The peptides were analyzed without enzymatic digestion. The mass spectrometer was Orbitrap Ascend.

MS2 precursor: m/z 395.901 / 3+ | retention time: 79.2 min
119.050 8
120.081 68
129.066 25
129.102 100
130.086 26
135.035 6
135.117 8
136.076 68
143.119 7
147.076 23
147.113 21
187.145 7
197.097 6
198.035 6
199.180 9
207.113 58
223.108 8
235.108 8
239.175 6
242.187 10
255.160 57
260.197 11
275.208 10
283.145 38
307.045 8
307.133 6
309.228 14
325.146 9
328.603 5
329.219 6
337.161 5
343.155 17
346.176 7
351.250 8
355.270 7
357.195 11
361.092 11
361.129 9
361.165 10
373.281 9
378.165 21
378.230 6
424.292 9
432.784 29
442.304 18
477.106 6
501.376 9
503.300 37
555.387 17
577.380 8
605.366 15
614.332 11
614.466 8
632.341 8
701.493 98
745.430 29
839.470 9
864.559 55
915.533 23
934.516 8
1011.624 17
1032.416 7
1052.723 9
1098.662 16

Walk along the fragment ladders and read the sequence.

The 3+ precursor at m/z 395.901 corresponds to a neutral mass of 1184.681 Da.

y ions, from the C-terminus, starting at water plus a proton (19.018):
y1 147.113: +128.095 = K
y2 260.197: +113.084 = L/I
y3 373.281: +113.084 = L/I
y4 501.376: +128.095 = K
y5 614.466: +113.090 = L/I
y6 701.493: +87.027 = S
y7 864.559: +163.066 = Y
y8 1011.624: +147.065 = F
y9 1098.662: +87.038 = S
Step from the last y ion to MH+: 87.03 = S

Peptide: SSFYSLKLIK | calculated mass: 1184.681 Da. The ladders do not distinguish L from I.

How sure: high
Fragment annotation: immonium F (120.08); y1-H2O (129.10); y1-NH3 (130.09); immonium Y (136.08); a2 (147.08); y1 (147.11); y3^2 (187.15); y2-H2O (242.19); y2 (260.20); internal SLK (329.22); y6^2 (351.25); y3-H2O (355.27); y3 (373.28); y7^2 (432.78); internal SLKL (442.30); y4 (501.38); y5 (614.47); y6 (701.49); y7 (864.56); y8 (1011.62); y9 (1098.66)